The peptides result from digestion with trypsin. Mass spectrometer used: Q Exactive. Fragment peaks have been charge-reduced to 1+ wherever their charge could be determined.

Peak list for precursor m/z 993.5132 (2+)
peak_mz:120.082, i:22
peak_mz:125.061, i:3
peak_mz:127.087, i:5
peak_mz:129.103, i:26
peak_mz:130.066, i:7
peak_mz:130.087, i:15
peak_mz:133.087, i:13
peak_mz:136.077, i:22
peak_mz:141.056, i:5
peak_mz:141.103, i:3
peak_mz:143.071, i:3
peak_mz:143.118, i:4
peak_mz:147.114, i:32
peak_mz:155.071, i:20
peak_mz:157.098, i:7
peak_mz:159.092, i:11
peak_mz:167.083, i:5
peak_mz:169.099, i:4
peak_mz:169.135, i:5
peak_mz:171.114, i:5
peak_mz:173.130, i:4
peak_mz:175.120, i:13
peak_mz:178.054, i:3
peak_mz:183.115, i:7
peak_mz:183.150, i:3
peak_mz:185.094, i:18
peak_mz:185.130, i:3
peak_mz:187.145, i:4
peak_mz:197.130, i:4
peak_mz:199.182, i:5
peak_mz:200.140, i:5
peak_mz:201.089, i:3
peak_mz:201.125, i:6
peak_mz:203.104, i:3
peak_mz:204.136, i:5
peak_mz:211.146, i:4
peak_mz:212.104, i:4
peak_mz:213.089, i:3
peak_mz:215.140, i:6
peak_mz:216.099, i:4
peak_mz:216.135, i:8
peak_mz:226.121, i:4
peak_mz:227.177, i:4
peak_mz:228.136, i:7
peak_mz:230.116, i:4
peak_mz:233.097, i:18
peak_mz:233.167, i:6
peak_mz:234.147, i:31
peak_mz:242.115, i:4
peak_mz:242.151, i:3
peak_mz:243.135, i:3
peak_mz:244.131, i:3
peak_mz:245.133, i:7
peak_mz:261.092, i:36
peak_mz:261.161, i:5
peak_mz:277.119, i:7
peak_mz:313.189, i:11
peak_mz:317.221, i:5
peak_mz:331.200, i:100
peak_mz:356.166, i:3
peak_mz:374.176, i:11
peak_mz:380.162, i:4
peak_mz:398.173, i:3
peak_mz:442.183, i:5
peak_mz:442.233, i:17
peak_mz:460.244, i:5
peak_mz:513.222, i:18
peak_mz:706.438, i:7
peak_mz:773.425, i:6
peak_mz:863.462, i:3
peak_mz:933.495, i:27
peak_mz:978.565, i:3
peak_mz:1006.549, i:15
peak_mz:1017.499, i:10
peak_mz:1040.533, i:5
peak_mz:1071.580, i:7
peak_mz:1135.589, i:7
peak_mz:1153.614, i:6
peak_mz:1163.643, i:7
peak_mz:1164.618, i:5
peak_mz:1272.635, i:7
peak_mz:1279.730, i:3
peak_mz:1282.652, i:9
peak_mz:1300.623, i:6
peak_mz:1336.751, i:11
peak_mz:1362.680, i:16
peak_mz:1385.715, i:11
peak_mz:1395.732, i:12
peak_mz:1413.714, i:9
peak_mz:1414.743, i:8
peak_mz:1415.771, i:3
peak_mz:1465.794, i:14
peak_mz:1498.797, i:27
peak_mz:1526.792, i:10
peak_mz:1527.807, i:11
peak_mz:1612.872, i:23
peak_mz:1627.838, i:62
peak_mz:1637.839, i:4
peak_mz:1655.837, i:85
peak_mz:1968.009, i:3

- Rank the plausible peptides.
  EMLFEGGPRPWILEPSK
Probability: 98%

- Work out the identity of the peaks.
  147.11	y1
234.15	y2
331.20	y3
460.24	y4
1279.73	y11
1336.75	y12
1465.79	y13
1612.87	y14
261.09	b2
374.18	b3
1017.50	b9
1300.62	b11
1413.71	b12
1526.79	b13
1655.84	b14
129.10	y1-H2O
130.09	y1-NH3
216.14	y2-H2O
313.19	y3-H2O
442.23	y4-H2O
356.17	b3-H2O
1637.84	b14-H2O
233.10	a2
1272.64	a11
1385.72	a12
1498.80	a13
1627.84	a14
157.10	internal-PS-CO
167.08	internal-PS-H2O
185.09	internal-PS
199.18	internal-IL-CO
212.10	internal-GGP
215.14	internal-LE-CO
227.18	internal-IL
233.17	internal-LF-CO
243.14	internal-LE
245.13	internal-ML
261.16	internal-LF
277.12	internal-FE
120.08	immonium F
159.09	immonium W
1527.81	b13 13C

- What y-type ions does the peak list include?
  y1, y2, y3, y4, y11, y12, y13 and y14.

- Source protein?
  Nuclear pore membrane glycoprotein 210 (NUP210, Q8TEM1), residues 661 to 677.

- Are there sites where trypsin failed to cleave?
  Zero missed sites.

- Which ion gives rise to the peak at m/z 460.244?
  m/z 460.244 is y4: the last 4 residues (EPSK), charge 1+.